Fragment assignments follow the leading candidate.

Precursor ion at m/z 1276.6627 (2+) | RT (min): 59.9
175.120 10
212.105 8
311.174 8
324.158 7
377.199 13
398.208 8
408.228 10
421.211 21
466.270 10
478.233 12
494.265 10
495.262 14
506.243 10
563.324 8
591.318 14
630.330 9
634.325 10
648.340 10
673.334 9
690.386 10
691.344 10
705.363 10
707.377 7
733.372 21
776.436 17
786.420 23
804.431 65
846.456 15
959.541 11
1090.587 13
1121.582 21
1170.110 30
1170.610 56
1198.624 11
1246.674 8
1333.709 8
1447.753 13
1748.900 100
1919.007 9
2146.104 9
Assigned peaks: 175.12 -> y1 +R | 377.20 -> y3 +AM | 506.24 -> y4 +E | 733.37 -> y6 +NL | 846.46 -> y7 +L | 959.54 -> y8 +L | 1090.59 -> y9 +M | 1246.67 -> y11 +GV | 1333.71 -> y12 +S | 1447.75 -> y13 +N | 1748.90 -> y16 +PGF | 1919.01 -> y18 +GL | 1121.58 -> y21++ +PPE | 1170.11 -> y22++ +P | 1198.62 -> y23++ +G | 311.17 -> b4 | 408.23 -> b5 +P | 634.33 -> b7 +PE | 691.34 -> b8 +G | 804.43 -> b9 +L | 673.33 -> b8-H2O | 786.42 -> b9-H2O | 776.44 -> a9 | 212.11 -> int(GGP) | 324.16 -> int(PPE) | 421.21 -> int(PPPE) | 478.23 -> int(PPPEG) | 494.27 -> int(PPEGL) | 591.32 -> int(PPPEGL) | 1170.61 -> y22++ iso1
Match: VGGPPPEGLPGFNSGVMLLNLEAMR
Estimated confidence: 99%
Mods: none
Error: +7.1 ppm
Matched intensity: 86%
From protein: Xyloside xylosyltransferase 1 (XXYLT1, Q8NBI6)
Location: 277-301
Measured neutral mass: 2551.311 Da

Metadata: The sample analysed here came from Homo sapiens. The protein sample was treated with trypsin for digestion. Fragment ions were generated by HCD.